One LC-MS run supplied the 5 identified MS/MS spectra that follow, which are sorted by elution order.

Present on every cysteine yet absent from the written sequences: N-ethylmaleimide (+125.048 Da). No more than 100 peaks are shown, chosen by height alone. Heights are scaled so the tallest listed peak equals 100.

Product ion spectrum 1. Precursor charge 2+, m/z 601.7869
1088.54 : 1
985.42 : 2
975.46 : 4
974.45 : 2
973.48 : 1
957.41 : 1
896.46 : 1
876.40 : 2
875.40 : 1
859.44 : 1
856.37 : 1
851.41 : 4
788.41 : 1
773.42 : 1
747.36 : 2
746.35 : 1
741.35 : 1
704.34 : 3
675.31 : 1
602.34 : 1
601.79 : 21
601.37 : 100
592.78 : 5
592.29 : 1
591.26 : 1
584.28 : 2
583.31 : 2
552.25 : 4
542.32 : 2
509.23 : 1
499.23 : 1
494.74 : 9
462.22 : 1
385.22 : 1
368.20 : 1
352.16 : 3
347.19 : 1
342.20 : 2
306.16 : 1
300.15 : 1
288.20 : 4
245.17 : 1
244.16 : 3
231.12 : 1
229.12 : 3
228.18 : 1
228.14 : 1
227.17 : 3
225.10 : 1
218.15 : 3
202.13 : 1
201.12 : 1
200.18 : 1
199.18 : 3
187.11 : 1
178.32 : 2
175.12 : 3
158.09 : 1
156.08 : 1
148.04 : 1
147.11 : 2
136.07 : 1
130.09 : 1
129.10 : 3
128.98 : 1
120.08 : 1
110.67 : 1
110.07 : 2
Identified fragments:
ion	m/z
y1 +K	147.11
y2 +A	218.15
y3 +E	347.19
y4 +N(deam)	462.22
y5 +E	591.26
y6 +L	704.34
y7 +F	851.41
y8^2+ +H	494.74
y9^2+ +D	552.25
b3 +VDH	352.16
b4 +F	499.23
b6 +LE	741.35
b7 +N(deam)	856.37
b8 +E	985.42
y1-H2O	129.10
y1-NH3	130.09
y2-NH3	201.12
a2	187.11
parent-H2O^2+	592.78
parent^2+	601.79
Imm-H	110.07
Imm-F	120.08
Putative peptide: VDHFLEN(deam)EAK - confident
Modifications: deamidation on N7
Precursor error: -1.9 ppm
Explained intensity: 30%
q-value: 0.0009
Observed mass: 1201.559 Da

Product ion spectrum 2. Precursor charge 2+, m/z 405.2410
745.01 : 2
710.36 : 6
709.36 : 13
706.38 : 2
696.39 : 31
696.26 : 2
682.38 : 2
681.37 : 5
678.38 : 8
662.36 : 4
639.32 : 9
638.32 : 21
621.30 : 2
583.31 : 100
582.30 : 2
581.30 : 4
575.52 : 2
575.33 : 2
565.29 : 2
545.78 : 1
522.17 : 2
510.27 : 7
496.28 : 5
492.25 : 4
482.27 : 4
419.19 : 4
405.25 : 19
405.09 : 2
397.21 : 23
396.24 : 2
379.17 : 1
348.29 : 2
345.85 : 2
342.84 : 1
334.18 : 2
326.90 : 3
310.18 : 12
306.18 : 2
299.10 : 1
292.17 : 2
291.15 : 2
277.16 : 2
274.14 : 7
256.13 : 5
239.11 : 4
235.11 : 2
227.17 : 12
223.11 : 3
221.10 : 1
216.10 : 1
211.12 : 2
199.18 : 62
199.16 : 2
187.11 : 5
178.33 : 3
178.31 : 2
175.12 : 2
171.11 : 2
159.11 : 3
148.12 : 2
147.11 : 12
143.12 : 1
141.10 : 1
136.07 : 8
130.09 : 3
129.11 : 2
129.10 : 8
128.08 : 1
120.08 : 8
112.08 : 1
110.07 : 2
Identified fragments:
ion	m/z
y1 +K	147.11
y2 +Y	310.18
y3 +S	397.21
y4 +V	496.28
y5 +S	583.31
y6 +L	696.39
b2 +LL	227.17
y1-H2O	129.10
y1-NH3	130.09
y2-H2O	292.17
y5-H2O	565.29
y6-H2O	678.38
a2	199.18
parent-H2O^2+	396.24
internal-SV-CO	159.11
internal-SV	187.11
internal-SVS-H2O	256.13
internal-SVS	274.14
Imm-Y	136.07
y1 M+1	148.12
Putative peptide: LLSVSYK - confident
Modifications: none
Precursor error: -2.5 ppm
Explained intensity: 64%
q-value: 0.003
Observed mass: 808.467 Da

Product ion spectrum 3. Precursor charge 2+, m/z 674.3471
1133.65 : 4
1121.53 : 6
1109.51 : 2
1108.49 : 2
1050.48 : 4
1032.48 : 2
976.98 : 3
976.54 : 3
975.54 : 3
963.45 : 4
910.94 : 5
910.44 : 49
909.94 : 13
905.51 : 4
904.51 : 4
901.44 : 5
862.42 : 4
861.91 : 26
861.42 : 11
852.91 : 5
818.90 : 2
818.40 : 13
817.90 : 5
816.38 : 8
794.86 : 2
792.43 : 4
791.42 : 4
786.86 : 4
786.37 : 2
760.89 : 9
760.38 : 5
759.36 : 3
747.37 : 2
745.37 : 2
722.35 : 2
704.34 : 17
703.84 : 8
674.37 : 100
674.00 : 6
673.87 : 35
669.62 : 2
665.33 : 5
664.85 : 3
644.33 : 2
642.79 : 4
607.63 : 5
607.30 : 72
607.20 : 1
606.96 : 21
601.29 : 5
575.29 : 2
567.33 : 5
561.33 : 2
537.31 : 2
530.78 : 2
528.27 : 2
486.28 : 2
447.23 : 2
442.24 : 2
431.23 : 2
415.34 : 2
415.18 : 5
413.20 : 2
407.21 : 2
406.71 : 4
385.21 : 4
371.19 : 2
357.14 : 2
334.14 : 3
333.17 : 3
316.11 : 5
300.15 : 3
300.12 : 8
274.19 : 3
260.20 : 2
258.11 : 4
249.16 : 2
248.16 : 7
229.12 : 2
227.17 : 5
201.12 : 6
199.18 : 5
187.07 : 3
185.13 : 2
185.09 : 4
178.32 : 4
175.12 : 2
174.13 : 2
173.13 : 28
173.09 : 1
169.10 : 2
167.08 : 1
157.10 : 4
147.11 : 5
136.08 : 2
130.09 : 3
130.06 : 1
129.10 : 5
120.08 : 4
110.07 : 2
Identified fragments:
ion	m/z
y1 +R	175.12
y2 +V	274.19
y4 +PD	486.28
y6 +SA	644.33
y7 +D	759.36
y8 +G	816.38
y9 +F	963.45
y10 +S	1050.48
y11 +A	1121.53
b2 +LL	227.17
y10-H2O	1032.48
a2	199.18
parent-H2O^2+	665.33
Imm-F	120.08
Putative peptide: LLASFGDSAPDVR - fairly confident
Modifications: none
Precursor error: -2.5 ppm
Explained intensity: 8%
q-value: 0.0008
Observed mass: 1346.680 Da

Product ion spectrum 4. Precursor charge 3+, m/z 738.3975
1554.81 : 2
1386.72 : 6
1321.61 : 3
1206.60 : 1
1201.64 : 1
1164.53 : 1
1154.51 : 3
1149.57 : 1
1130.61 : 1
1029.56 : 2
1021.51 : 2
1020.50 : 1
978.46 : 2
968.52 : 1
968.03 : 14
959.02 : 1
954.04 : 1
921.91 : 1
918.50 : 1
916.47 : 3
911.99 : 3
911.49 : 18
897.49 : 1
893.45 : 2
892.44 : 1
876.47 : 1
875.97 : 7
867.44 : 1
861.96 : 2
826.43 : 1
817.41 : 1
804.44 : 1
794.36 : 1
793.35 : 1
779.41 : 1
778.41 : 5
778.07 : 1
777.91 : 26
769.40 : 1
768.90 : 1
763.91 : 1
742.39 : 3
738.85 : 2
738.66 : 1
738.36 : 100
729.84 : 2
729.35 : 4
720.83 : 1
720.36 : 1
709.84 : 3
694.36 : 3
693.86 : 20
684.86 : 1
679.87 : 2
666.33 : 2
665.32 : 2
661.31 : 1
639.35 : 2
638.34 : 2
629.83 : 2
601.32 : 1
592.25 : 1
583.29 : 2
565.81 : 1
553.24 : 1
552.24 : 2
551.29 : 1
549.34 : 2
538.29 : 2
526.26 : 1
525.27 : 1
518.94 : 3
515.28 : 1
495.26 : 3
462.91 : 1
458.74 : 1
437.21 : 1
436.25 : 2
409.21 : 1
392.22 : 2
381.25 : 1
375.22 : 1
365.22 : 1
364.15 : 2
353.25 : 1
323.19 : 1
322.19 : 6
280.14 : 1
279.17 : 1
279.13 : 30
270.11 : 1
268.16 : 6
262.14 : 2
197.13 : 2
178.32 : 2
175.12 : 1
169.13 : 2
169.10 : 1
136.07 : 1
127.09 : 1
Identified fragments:
ion	m/z
y2 +PY	279.13
y3 +L	392.22
b5	583.29
b7 +PH	817.41
b7^2+	409.21
b8 +V	916.47
b8^2+	458.74
b9 +I	1029.56
b9^2+	515.28
b10 +T	1130.61
b10^2+	565.81
b11 +A	1201.64
b11^2+	601.32
b12^2+ +G	629.83
b13 +Q	1386.72
b13^2+	693.86
b14^2+ +P	742.39
b15 +A	1554.81
b15^2+	777.91
b16^2+ +P	826.43
b17^2+ +V	875.97
b18^2+ +A	911.49
b19^2+ +L	968.03
b13-H2O^2+	684.86
b15-H2O^2+	768.90
b15-NH3^2+	769.40
b19-H2O^2+	959.02
internal-PA	169.10
internal-PV-CO	169.13
internal-PV	197.13
internal-APV	268.16
internal-PAPV	365.22
internal-PVAL	381.25
internal-PAPVA	436.25
internal-PAPVAL	549.34
Imm-Y	136.07
y2 M+1	280.14
b13^2+ M+1	694.36
b15^2+ M+1	778.41
b17^2+ M+1	876.47
b18^2+ M+1	911.99
b19^2+ M+1	968.52
Putative peptide: RPNSQPHVITAGQPAPVALPY - confident
Modifications: none
Precursor error: -2.1 ppm
Explained intensity: 49%
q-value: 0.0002
Observed mass: 2212.171 Da

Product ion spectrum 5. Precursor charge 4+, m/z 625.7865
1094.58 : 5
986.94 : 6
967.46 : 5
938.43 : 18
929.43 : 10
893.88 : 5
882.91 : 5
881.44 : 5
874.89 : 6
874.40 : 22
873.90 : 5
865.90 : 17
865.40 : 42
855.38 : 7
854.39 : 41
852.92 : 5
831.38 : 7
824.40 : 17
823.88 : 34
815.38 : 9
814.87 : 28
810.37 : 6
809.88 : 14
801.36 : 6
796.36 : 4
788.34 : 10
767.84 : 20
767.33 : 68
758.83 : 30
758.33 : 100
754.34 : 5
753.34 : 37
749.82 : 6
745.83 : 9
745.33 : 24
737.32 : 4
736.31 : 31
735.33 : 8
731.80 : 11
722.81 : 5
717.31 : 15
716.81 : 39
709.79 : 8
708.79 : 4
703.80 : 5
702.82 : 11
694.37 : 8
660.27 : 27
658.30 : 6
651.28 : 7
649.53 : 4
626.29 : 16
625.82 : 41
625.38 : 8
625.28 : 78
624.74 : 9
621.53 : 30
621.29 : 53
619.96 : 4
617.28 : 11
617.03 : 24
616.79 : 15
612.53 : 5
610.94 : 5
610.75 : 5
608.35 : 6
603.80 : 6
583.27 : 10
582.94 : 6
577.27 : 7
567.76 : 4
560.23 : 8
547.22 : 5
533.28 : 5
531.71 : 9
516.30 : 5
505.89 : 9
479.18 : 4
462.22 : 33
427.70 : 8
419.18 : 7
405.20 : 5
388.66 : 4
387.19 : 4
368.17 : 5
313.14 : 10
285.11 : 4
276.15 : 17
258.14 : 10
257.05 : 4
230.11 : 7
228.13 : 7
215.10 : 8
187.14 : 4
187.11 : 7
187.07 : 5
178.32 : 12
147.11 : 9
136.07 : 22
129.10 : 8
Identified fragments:
ion	m/z
y1 +K	147.11
y2 +E	276.15
y3 +E	405.20
y4 +G	462.22
y5^2+ +Y	313.14
y6 +Q	753.34
y7 +T	854.39
y7^2+	427.70
y16^2+	938.43
y17^2+ +P	986.94
b2 +VD	215.10
y1-H2O	129.10
y3-H2O	387.19
y6-H2O	735.33
y6-NH3	736.31
y6-H2O^2+	368.17
y7-NH3^2+	419.18
a2	187.11
a3	258.14
parent-H2O^4+	621.29
parent-NH3^4+	621.53
internal-YGEE	479.18
Imm-Y	136.07
y6-NH3 M+1	737.32
y6 M+1	754.34
y7 M+1	855.38
Putative peptide: VDANQPGVQDWALTLTQYGEEK, carrying a calcium ion in place of two protons (+37.947 Da) at an undetermined site - fairly confident
Organism: Rhodotorula toruloides
Observed mass: 2499.117 Da

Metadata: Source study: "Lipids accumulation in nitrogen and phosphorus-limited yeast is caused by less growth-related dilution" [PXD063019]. Organisms in this study: Yarrowia lipolytica and Rhodotorula toruloides. The study tests whether lipid accumulation in nitrogen- or phosphorus-limited oleaginous yeasts comes from higher lipid biosynthetic flux or from less dilution by growth, using 13C-glucose tracing and quantitative proteomics in Rhodotorula toruloides and Yarrowia lipolytica. These runs are label-free, absolute-quantification proteomics of R. toruloides lysate spiked with the UPS2 standard and fractionated by reverse-phase HPLC. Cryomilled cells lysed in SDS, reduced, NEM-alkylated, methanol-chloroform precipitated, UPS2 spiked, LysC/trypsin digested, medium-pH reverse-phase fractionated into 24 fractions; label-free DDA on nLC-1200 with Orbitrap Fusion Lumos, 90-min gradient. The sample: strain: IFO0880; material: cells; method: label-free data-dependent acquisition, Orbitrap Fusion Lumos. Enzyme: trypsin. Fragmentation | HCD.